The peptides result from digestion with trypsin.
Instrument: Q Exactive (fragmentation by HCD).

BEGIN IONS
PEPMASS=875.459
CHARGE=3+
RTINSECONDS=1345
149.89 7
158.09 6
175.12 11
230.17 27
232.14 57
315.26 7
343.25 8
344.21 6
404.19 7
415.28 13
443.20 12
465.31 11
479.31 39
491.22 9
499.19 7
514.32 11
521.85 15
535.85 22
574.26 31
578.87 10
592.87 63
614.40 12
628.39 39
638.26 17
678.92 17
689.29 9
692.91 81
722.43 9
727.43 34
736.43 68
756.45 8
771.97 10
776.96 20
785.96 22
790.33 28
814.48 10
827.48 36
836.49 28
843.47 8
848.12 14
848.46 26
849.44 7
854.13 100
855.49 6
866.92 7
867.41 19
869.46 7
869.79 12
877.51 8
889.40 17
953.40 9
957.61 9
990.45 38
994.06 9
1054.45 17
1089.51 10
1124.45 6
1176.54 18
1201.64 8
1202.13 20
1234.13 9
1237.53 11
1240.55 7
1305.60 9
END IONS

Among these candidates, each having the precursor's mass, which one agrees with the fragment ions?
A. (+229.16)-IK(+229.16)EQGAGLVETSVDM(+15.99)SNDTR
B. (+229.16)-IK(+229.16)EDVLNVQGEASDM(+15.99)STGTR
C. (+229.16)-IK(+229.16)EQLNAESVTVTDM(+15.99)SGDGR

Best fit: C
Matched fragment ions of the b and y series: 8 for A, 4 for B and 20 for C.

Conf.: 0.99
Peak identities: 175.12 = y1, 232.14 = y2, 404.19 = y4, 491.22 = y5, 638.26 = y6, 953.40 = y9, 1054.45 = y10, 1240.55 = y12, 343.25 = b1, 415.28 = b3^2, 957.61 = b4, 479.31 = b4^2, 535.85 = b5^2, 592.87 = b6^2, 628.39 = b7^2, 692.91 = b8^2, 736.43 = b9^2, 785.96 = b10^2, 836.49 = b11^2, 994.06 = b14^2, 158.09 = y1-NH3, 574.26 = y6-CH4SO, 689.29 = y7-CH4SO, 790.33 = y8-CH4SO, 990.45 = y10-CH4SO, 1089.51 = y11-CH4SO, 1176.54 = y12-CH4SO, 1305.60 = y13-CH4SO, 889.40 = y17-H2O^2, 727.43 = b9-H2O^2, 776.96 = b10-H2O^2, 827.48 = b11-H2O^2, 877.51 = b12-NH3^2, 315.26 = a1, 869.46 = p-H2O^3, 869.79 = p-NH3^3, 230.17 = whole tag